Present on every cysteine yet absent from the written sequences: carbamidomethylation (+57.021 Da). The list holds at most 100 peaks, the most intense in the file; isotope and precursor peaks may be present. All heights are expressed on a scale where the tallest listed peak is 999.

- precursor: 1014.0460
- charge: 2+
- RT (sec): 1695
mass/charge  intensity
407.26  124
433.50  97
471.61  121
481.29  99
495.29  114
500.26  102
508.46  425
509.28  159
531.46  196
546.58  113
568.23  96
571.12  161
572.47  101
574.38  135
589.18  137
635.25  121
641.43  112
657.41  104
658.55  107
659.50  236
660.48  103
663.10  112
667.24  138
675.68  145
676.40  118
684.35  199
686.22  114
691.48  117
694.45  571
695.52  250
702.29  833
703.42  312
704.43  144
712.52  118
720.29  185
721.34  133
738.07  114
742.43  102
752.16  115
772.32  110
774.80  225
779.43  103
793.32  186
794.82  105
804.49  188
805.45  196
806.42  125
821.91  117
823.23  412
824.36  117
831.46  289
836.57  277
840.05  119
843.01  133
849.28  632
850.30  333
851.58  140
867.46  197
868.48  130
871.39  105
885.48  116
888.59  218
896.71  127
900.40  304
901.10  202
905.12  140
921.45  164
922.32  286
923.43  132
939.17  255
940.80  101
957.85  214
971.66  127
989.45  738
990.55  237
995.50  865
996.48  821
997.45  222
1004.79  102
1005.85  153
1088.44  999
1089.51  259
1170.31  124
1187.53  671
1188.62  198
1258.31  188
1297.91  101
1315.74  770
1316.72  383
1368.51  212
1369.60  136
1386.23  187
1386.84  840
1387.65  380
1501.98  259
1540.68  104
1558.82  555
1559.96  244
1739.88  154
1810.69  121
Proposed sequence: NLGALGDAGAVVTNDKELAAK, secure
Molecular formula: C86H147N25O31 | Calculated mass: 2026.0695 Da | Error: +3.9 ppm | Share of listed intensity explained: 37% | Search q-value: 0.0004 | Protein match: DegT/DnrJ/EryC1/StrS family aminotransferase (FXB42_16020, A0A5D0WIC0) | Position in protein: 187-207 | Taxon: Acetobacterium wieringae | Measured neutral mass: 2026.077 Da | Stretches of unproven order: N1-L2, G3-A4, G6-D7, G9-A10, N14-D15, E17-K21
Assigned peaks:
m/z 531.46: y5
m/z 659.50: y6
m/z 888.59: y8
m/z 989.45: y9
m/z 1088.44: y10
m/z 1187.53: y11
m/z 1315.74: y13
m/z 658.55: y13 2+
m/z 1386.84: y14
m/z 1558.82: y16
m/z 836.57: y17 2+
m/z 900.40: y19 2+
m/z 712.52: b8
m/z 1368.51: b15
m/z 871.39: y8-NH3
m/z 921.45: b11-H2O
m/z 684.35: a8
m/z 641.43: b7 or y6-H2O
m/z 660.48: y6 iso1
m/z 990.55: y9 iso1
m/z 1089.51: y10 iso1
m/z 1188.62: y11 iso1
m/z 1316.72: y13 iso1
m/z 1369.60: b15 iso1
m/z 1387.65: y14 iso1
m/z 1559.96: y16 iso1

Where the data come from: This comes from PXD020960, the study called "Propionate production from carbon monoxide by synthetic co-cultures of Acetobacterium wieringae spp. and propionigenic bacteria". Species listed for the study: Acetobacterium wieringae and Anaerotignum neopropionicum DSM 3847. Sample details: strain: Acetobacterium wieringae strain JM + Anaerotignum neopropionicum DSM 3847; material: cell pellet; treatment: carbon monoxide with 20 mM acetate; medium: basal medium with 1 mM formate, 0.1 g/L yeast extract, 20 mM acetate, CO/N2/CO2 (50:30:20) headspace; time: day 4; extract: SDS lysate, in-gel trypsin digest; fraction: gel slice 2. The sample was digested using trypsin. Instrument: LTQ Orbitrap (fragmentation by CID). Fragment tolerance: 0.5 m/z.